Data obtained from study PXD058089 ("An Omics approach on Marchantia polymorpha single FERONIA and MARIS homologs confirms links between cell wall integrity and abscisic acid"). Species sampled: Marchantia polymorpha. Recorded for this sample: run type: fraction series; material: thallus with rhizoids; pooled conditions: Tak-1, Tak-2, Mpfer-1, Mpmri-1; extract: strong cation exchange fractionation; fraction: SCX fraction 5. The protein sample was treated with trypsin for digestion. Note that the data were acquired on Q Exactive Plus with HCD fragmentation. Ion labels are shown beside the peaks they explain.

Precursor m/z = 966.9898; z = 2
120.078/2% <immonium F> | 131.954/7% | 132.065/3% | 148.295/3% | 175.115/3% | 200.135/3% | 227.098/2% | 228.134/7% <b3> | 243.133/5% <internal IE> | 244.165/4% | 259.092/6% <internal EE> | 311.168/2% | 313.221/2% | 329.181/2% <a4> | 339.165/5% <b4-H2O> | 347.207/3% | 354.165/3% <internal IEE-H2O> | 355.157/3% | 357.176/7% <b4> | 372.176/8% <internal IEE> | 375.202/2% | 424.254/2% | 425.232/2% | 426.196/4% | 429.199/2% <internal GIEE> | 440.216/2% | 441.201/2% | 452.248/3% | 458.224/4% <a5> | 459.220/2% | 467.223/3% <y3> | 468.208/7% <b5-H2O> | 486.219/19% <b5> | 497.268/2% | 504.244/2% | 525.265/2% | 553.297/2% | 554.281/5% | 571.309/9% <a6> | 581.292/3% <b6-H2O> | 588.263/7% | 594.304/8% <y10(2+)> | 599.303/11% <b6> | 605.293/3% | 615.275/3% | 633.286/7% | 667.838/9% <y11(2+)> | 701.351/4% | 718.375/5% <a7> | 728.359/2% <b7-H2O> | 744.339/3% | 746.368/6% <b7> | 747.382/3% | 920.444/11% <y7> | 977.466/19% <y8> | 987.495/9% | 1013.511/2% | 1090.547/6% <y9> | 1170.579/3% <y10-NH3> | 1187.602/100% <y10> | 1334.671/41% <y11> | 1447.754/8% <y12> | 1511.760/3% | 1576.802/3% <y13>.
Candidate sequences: {"GGIEEIFPLGPLNEYER": 0.99}
Modifications: none | Monoisotopic mass: 1931.9629 Da | Precursor mass error: +1.1 ppm | Cleavages seen: 9 of 16 | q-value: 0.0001 | Protein match: Malate dehydrogenase (AXG93_3384s1160, A0A176WH29) | Taxon: Marchantia polymorpha | Neutral mass: 1931.965 Da | Order not fixed by the main ion series: G1-I3, P11-E14, Y15-R17